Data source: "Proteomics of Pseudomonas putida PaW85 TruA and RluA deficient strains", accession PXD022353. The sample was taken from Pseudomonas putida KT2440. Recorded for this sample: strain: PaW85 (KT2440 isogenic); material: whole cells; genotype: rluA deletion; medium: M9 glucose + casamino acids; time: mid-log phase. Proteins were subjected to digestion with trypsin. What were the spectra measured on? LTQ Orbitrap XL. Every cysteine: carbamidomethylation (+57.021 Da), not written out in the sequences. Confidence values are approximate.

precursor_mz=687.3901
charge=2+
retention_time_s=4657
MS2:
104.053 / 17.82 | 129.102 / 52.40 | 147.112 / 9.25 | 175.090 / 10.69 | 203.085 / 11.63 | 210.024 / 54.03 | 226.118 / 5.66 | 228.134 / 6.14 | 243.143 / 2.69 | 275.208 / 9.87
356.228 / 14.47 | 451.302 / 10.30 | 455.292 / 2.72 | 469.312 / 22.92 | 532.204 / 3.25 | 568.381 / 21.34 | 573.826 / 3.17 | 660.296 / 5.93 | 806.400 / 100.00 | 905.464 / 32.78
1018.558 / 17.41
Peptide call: INKLVPGDFDKK (high)
Monoisotopic mass: 1372.7715 Da | Error: -4.2 ppm | Share of listed intensity explained: 75% | Protein: 5-aminovalerate aminotransferase DavT (davT, Q88RB9) | Position in protein: 94-105 | Taxon: Pseudomonas putida | Order not fixed by the main ion series: I1-N2, P6-D10
Identified fragments:
147.112	y1
275.208	y2
806.400	y7
905.464	y8
1018.558	y9
573.826	y10²⁺
228.134	b2
356.228	b3
469.312	b4
568.381	b5
129.102	y1-H2O
451.302	b4-H2O
243.143	internal NK
532.204	internal PGDFD
660.296	internal PGDFDK